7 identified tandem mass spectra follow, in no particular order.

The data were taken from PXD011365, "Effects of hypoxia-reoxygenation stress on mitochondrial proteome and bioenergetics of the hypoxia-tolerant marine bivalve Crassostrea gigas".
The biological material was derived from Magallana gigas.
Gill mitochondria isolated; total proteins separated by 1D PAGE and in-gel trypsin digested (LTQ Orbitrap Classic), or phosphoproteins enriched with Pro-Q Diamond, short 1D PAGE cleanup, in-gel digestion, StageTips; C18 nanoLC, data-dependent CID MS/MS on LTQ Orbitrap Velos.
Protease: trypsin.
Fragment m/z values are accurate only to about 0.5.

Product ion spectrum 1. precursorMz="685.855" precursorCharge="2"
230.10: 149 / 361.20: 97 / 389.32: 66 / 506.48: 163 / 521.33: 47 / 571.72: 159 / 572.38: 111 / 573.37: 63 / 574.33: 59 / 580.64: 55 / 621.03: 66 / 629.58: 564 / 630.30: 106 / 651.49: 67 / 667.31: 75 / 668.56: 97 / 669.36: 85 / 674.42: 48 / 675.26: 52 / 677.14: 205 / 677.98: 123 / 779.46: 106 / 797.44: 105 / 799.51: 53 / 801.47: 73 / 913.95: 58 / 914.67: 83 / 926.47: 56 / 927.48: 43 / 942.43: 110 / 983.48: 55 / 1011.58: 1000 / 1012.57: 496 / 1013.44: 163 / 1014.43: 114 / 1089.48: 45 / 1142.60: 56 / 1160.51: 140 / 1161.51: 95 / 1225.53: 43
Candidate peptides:
1) LPFSEFENLFK (confidence 99%)
Bond coverage: 5 of 10 | Order taken from the database: F3-S4, F6-E7, N8-K11
Ions assigned:
389.32,y3-H2O
521.33,y4
571.72,y9-H2O++
580.64,y9++
629.58,y10++
677.14,precursor-H2O++
779.46,y6-H2O
797.44,y6
926.47,y7
1142.60,y9-H2O
1160.51,y9
1161.51,y9 isotope

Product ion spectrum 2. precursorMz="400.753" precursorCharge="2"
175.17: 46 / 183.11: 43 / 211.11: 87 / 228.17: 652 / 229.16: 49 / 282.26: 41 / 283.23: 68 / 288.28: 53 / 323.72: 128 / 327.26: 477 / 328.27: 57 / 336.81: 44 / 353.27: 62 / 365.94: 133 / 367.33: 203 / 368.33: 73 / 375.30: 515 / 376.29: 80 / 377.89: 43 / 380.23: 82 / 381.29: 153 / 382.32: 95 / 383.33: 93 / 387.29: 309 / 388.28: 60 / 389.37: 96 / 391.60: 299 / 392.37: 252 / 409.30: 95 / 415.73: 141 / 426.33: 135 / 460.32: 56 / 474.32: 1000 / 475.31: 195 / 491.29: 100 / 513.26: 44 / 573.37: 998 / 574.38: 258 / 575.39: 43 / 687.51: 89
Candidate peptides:
1) LNVVSLR (confidence 99%)
Bond coverage: 6 of 6 | Order taken from the database: none
Ions assigned:
175.17,y1
211.11,b2-NH3
228.17,b2
288.28,y2
327.26,b3
375.30,y3
376.29,y3 isotope
409.30,b4-NH3
426.33,b4
474.32,y4
475.31,y4 isotope
513.26,b5
573.37,y5
574.38,y5 isotope
687.51,y6

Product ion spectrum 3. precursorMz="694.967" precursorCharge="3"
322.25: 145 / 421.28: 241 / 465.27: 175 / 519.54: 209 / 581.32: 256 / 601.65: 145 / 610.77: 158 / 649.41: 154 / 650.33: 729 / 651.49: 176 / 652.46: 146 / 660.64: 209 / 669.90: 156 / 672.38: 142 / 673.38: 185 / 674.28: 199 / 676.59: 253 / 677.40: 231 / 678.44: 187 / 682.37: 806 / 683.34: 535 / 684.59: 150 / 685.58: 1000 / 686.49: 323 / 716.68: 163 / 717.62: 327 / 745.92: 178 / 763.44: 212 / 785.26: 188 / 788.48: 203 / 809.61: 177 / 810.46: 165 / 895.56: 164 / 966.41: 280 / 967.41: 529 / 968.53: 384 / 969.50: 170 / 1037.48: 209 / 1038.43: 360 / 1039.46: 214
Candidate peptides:
1) KC[Carbamidomethyl]EYGFYQDELGQTGC[Carbamidomethyl]K (confidence 90%)
Bond coverage: 6 of 16 | Order taken from the database: K1-Y4, G5-F6, Y7-E10, T14-K17
Ions assigned:
465.27,y4
581.32,b4
650.33,y6
651.49,y6 isotope
717.62,b11++
745.92,b12++
763.44,y7
785.26,b6

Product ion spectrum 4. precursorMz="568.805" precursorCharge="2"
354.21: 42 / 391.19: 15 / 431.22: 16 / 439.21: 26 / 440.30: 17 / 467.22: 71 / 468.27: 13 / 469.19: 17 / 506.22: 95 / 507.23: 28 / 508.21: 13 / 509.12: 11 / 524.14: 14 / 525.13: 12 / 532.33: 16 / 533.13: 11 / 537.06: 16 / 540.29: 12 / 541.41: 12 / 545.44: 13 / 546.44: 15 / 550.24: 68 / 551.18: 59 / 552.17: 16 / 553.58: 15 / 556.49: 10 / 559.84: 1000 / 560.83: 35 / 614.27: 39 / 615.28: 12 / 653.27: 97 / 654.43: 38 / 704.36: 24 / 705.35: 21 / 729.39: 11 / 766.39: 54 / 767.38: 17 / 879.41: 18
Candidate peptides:
1) QEILFDLMK (confidence 99%)
Bond coverage: 3 of 8 | Order taken from the database: Q1-I3, D6-K9
Ions assigned:
354.21,b3-NH3
467.22,b4-NH3
468.27,b4-NH3 isotope
506.22,y4
507.23,y4 isotope
559.84,precursor-H2O++
614.27,b5-NH3
615.28,b5-NH3 isotope
653.27,y5
654.43,y5 isotope
766.39,y6
767.38,y6 isotope

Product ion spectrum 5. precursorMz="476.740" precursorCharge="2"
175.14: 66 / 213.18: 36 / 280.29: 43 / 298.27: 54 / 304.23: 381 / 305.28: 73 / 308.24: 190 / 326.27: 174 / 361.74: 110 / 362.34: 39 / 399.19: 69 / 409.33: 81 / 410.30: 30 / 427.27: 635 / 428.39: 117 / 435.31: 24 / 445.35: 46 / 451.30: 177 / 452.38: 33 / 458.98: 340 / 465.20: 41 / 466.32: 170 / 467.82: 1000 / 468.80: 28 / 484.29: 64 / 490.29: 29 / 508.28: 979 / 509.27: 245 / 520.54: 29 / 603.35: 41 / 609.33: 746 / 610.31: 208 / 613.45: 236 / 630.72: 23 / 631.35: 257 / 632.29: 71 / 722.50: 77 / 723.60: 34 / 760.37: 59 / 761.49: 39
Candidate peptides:
1) ETITGFER (confidence 99%)
Bond coverage: 6 of 7 | Order taken from the database: E1-T2
Ions assigned:
175.14,y1
213.18,b2-H2O
304.23,y2
326.27,b3-H2O
361.74,y6++
427.27,b4-H2O
428.39,b4-H2O isotope
445.35,b4
451.30,y3
452.38,y3 isotope
467.82,precursor-H2O++
484.29,b5-H2O
490.29,y4-H2O
508.28,y4
509.27,y4 isotope
609.33,y5
610.31,y5 isotope
631.35,b6-H2O
632.29,b6-H2O isotope
722.50,y6
723.60,y6 isotope
760.37,b7-H2O

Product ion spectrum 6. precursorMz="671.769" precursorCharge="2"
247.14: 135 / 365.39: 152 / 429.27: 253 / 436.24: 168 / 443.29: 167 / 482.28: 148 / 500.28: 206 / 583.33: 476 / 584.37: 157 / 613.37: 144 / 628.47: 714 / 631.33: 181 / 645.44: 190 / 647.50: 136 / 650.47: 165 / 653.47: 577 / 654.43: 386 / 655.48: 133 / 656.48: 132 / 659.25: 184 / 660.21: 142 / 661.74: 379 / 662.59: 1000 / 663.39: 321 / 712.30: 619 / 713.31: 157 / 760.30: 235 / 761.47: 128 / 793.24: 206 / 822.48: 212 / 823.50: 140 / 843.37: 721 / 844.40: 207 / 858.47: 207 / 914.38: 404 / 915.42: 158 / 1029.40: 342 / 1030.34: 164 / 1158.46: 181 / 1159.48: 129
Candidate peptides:
1) SPEDAMEFC[Carbamidomethyl]EK (confidence 99%)
Bond coverage: 8 of 10 | Order taken from the database: C9-K11
Ions assigned:
429.27,b4
436.24,y3
482.28,b5-H2O
500.28,b5
583.33,y4
584.37,y4 isotope
628.47,y10++
631.33,b6
662.59,precursor-H2O++
712.30,y5
713.31,y5 isotope
760.30,b7
761.47,b7 isotope
843.37,y6
844.40,y6 isotope
914.38,y7
915.42,y7 isotope
1029.40,y8
1030.34,y8 isotope
1158.46,y9
1159.48,y9 isotope

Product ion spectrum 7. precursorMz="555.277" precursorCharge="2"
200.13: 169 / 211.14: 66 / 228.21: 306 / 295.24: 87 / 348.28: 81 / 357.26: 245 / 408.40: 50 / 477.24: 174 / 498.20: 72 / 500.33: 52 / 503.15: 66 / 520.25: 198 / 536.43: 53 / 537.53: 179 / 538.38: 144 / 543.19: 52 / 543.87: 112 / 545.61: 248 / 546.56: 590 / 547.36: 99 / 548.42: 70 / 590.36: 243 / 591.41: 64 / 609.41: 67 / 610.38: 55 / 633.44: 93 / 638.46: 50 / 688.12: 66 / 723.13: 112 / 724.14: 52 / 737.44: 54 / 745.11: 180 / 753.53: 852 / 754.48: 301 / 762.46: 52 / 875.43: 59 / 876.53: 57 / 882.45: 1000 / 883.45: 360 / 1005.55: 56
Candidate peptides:
1) NLEYLENSK (confidence 99%)
Bond coverage: 6 of 8 | Order taken from the database: N1-L2, S8-K9
Ions assigned:
200.13,a2
211.14,b2-NH3
228.21,b2
348.28,y3
357.26,b3
477.24,y4
503.15,b4-NH3
520.25,b4
546.56,precursor-H2O++
590.36,y5
591.41,y5 isotope
633.44,b5
753.53,y6
754.48,y6 isotope
762.46,b6
876.53,b7
882.45,y7
883.45,y7 isotope